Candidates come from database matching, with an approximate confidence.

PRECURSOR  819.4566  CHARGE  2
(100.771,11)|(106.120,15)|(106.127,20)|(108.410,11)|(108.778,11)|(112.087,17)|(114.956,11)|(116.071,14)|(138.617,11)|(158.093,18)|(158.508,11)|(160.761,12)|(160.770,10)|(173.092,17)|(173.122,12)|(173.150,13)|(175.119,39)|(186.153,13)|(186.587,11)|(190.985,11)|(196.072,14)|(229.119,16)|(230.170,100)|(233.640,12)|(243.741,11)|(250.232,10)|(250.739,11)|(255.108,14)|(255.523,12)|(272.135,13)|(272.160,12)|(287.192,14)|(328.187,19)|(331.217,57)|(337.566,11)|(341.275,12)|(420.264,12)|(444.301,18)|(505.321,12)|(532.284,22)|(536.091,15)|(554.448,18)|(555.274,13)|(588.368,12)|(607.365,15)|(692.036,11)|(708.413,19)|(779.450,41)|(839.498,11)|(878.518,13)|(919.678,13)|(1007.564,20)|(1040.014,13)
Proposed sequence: [+229.1629]-TIYTAVEVTAANR [99%]
Elemental formula: C69[13C]4H121N18[15N]O23
Calculated monoisotopic mass: 1636.8987 Da
Precursor error: -0.0 ppm
Matched intensity: 47%
Backbone bonds with an ion: 9 of 12
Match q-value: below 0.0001
Peak annotations:
175.119  y1
532.284  y5
331.217  b1
444.301  b2
607.365  b3
708.413  b4
779.450  b5
878.518  b6
1007.564  b7
158.093  y1-NH3
272.135  y2-NH3
272.160  internal TAV
328.187  internal VEV
112.087  imm. R-NH3
230.170  tag ion

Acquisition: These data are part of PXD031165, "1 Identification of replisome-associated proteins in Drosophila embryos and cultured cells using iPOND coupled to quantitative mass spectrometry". Source species: Drosophila melanogaster. The proteins underwent trypsin digestion. Tandem mass spectra were obtained by HCD.